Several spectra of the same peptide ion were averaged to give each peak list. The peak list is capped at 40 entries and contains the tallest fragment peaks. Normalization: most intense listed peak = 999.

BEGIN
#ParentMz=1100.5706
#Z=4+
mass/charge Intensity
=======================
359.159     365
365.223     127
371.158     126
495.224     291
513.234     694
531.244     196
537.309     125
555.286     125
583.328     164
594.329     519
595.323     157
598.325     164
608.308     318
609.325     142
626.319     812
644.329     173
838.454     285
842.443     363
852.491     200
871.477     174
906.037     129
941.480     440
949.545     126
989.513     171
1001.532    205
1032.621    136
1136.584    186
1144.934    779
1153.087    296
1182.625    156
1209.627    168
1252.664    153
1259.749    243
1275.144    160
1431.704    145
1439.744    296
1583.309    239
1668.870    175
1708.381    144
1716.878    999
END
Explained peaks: y9 842.443, y10 +F 989.513, y11 +F 1136.584, y15 1668.870, y18(2+) +YGL 1001.532, y21(2+) +GMD 1153.087, y22(2+) +L 1209.627, y23(2+) +M 1275.144, y26(2+) +SEL 1439.744, y29(2+) +STV 1583.309, y32(2+) +PGI 1716.878, y32(3+) 1144.934, y33(3+) +I 1182.625, y35(3+) +PL 1252.664, b6 531.244, b7 +I 644.329, y32-17(2+) 1708.381, b6-18 513.234, b7-18 626.319, b10-18 949.545, int(ATEG) 359.159
Top candidate: AATEGTIPLIPGISTVSELMLGMDYGLKEFKFFPAEANGGVK, fairly high
Molecular formula: C201H316N46O60S2; Monoisotopic mass: 4398.2531 Da; Bond coverage: 14 of 41; Protein: KHG/KDPG aldolase (eda, P0A955); Position in protein: 103-144; Taxon: Escherichia coli

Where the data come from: The sample material stems from Escherichia coli. The fragments were produced by HCD.